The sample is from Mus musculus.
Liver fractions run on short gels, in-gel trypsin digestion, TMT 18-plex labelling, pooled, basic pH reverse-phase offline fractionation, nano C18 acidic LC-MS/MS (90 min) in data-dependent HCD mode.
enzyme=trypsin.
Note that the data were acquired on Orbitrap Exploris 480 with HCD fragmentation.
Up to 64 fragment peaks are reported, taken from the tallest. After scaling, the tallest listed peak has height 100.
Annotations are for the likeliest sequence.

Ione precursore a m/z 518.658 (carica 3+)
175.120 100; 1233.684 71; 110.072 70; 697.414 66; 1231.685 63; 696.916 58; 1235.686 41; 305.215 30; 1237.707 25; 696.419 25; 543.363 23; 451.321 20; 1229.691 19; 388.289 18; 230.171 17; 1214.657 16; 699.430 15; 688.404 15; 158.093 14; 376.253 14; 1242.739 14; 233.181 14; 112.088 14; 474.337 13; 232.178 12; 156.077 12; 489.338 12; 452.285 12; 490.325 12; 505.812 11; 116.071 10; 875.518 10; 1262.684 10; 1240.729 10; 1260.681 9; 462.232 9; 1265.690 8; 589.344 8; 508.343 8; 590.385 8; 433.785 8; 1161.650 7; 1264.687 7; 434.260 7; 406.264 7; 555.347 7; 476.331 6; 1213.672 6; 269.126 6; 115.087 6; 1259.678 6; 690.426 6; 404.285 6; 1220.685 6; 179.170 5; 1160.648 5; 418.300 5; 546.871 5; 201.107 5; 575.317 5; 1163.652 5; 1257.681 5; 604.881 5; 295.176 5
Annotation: [(175.12, "y1 +R"), (462.23, "y4 +SAE"), (575.32, "y5 +L"), (688.40, "y6 +L"), (434.26, "b1 +(tmtpro)-E"), (433.79, "b2(2+) +K(tmtpro)"), (490.33, "b3(2+) +L"), (546.87, "b4(2+) +L"), (590.39, "b5(2+) +S"), (690.43, "b7(2+) +AE"), (158.09, "y1-NH3"), (406.26, "a1"), (112.09, "imm R-NH3"), (305.22, "intact tag")]
Shortlist:
1. (tmtpro)-EK(tmtpro)LLSAER - 0.99
Modified residues: a TMTpro tag on the N-terminus and a TMTpro tag on K2
Molecular formula: C56[13C]14H122N14[15N]4O20
Theoretical neutral mass: 1552.9434 Da
Share of listed intensity explained: 22%
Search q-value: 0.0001
Order taken from the database: A6-E7